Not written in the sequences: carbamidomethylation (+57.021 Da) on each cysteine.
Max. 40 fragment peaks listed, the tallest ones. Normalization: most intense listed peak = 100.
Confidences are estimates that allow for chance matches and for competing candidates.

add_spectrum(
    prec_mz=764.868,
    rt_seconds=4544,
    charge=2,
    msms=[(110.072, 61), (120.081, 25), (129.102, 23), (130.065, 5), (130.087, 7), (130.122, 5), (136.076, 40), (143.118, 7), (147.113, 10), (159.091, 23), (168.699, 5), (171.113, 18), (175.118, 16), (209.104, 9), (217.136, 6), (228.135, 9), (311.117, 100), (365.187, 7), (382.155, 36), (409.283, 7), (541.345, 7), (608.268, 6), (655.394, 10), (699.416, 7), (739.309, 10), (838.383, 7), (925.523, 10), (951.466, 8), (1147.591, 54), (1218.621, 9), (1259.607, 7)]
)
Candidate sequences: {"(+42.01)-MHAPVLVMQDSMK": "high"}
Theoretical neutral mass: 1527.7248 Da
Intensity explained: 64%
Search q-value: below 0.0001
Species: Solanum lycopersicum
Observed mass: 1527.721 Da
Order taken from the database: M1-H2, P4-V5, Q9-D10, S11-M12
Annotated peaks: 311.117 (b2), 110.072 (imm H), 1147.591 (y10), 382.155 (b3), 129.102 (y1-H2O), 739.309 (y6), 147.113 (y1), 1218.621 (y11), 209.104 (internal-HA), 951.466 (y8), 365.187 (y3), 130.087 (y1-NH3), 838.383 (y7), 409.283 (internal-PVLV), 608.268 (y5)

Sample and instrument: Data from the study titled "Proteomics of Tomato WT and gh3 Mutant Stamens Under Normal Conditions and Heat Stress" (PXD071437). Source organism: Solanum lycopersicum. Sample conditions: strain: Micro-Tom; material: stamens from 10 mm floral buds. The proteins were cleaved with trypsin. The spectra were recorded on Q Exactive.